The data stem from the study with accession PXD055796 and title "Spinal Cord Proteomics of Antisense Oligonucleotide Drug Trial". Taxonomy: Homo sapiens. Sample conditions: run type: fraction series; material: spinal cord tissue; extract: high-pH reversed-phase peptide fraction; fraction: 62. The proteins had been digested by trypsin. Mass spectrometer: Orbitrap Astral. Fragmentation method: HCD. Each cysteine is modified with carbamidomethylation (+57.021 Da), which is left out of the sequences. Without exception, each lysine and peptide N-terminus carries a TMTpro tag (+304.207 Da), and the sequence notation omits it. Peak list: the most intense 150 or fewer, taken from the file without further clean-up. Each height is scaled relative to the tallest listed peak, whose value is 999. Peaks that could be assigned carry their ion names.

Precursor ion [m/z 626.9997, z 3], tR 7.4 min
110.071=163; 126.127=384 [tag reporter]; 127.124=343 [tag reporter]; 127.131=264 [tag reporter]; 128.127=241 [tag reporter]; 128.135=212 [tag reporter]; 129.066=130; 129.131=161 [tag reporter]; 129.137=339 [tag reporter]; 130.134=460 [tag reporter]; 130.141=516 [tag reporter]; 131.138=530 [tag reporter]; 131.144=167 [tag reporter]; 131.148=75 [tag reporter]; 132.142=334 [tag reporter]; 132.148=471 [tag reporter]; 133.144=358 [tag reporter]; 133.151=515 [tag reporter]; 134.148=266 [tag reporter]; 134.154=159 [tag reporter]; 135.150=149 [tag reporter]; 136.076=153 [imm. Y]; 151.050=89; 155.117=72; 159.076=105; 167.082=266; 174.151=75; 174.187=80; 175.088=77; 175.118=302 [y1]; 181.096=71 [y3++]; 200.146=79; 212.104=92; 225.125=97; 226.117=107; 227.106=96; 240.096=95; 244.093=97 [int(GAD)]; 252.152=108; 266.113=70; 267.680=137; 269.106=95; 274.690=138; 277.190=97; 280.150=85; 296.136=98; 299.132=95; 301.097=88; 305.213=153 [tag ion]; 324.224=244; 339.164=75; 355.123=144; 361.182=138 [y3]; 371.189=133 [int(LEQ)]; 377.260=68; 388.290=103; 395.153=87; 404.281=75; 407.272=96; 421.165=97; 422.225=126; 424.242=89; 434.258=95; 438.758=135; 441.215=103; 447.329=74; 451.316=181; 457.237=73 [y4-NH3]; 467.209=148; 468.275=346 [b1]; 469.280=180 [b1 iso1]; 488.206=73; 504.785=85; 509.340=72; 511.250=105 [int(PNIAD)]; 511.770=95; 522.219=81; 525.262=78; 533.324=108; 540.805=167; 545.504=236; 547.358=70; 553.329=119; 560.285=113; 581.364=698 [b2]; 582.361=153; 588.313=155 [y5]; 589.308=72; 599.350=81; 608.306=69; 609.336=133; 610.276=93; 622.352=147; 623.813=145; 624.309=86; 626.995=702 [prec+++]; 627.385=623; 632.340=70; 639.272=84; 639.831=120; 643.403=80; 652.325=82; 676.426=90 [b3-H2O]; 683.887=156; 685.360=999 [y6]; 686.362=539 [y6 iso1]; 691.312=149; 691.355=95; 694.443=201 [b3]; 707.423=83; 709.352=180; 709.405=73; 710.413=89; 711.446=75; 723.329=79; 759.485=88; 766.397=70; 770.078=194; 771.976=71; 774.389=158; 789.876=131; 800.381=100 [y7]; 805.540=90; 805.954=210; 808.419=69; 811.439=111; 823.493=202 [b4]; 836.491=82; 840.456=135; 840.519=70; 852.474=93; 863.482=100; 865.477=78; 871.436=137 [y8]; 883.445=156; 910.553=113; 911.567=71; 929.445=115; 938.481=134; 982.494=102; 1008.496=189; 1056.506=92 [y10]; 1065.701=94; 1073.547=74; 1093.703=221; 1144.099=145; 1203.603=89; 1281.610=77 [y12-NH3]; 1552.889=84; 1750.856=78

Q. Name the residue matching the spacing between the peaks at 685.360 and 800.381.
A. A gap of 115.021 fits aspartate (D), residue mass 115.027.

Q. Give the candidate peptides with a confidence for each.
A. YLLEQGADPNIADR (high, 99%)